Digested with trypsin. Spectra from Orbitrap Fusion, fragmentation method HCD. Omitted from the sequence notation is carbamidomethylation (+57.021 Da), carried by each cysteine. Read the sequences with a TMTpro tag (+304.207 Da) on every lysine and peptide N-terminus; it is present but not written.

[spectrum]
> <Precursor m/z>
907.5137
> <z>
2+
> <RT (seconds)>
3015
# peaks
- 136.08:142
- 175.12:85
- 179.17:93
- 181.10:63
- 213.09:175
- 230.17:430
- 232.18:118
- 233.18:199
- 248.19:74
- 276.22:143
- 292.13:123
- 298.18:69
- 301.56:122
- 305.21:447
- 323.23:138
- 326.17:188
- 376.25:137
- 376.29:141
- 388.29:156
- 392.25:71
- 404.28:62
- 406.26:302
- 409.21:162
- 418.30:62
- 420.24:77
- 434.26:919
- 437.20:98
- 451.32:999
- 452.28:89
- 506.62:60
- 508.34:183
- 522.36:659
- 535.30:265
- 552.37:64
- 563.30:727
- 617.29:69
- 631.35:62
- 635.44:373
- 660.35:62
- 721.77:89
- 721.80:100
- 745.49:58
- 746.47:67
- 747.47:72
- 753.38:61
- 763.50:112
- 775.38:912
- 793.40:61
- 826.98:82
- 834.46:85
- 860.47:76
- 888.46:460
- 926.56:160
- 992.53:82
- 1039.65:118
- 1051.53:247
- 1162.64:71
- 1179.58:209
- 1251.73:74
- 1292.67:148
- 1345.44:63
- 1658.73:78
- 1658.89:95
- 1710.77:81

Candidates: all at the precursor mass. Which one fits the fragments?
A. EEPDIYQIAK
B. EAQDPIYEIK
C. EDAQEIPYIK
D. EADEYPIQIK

A, i.e. EEPDIYQIAK. For the b and y ions, the match counts are 15 for A, 2 for B, 2 for C and 2 for D.

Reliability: confident
Labelled peaks: [(451.32, "y1"), (522.36, "y2"), (635.44, "y3"), (763.50, "y4"), (926.56, "y5"), (1039.65, "y6"), (1251.73, "y8"), (434.26, "b1"), (563.30, "b2"), (660.35, "b3"), (775.38, "b4"), (888.46, "b5"), (1051.53, "b6"), (1179.58, "b7"), (1292.67, "b8"), (745.49, "y4-H2O"), (746.47, "y4-NH3"), (406.26, "a1"), (535.30, "a2"), (860.47, "a5"), (213.09, "internal PD"), (292.13, "internal YQ"), (326.17, "internal PDI"), (617.29, "internal PDIYQ"), (136.08, "Y immonium"), (305.21, "whole tag")]